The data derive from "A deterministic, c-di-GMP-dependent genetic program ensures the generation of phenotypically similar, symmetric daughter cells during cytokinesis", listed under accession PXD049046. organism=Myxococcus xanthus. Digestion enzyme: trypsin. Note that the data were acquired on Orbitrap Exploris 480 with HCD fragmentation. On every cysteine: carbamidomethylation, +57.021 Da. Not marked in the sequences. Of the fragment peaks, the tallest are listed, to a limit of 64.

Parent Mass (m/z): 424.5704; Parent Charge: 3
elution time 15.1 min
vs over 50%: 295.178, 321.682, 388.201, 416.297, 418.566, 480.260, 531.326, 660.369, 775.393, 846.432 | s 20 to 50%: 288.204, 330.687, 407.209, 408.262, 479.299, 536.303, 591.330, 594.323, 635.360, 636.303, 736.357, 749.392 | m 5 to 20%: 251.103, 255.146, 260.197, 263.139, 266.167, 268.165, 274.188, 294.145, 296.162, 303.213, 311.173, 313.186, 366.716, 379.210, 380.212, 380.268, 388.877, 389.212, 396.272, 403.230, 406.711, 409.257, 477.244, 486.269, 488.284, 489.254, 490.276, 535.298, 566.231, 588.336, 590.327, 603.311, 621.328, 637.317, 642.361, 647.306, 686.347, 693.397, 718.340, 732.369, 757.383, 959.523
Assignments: y4^2 266.167 | b3-H2O 295.178 | b3-NH3 296.162 | y2 303.213 | b3 313.186 | y5-H2O^2 321.682 | y5^2 330.687 | y6^2 388.201 | b4-H2O 408.262 | y3 416.297 | precursor-H2O^3 418.566 | b5-H2O 479.299 | y8^2 480.260 | y4 531.326 | b6-H2O 594.323 | y5-H2O 642.361 | y5 660.369 | y6-H2O 757.383 | y6 775.393 | y7 846.432 | y8 959.523
Candidates: {"QALLADEDLRK": 0.99}
PTMs: none
Formula: C54H94N16O19
Matched intensity: 57%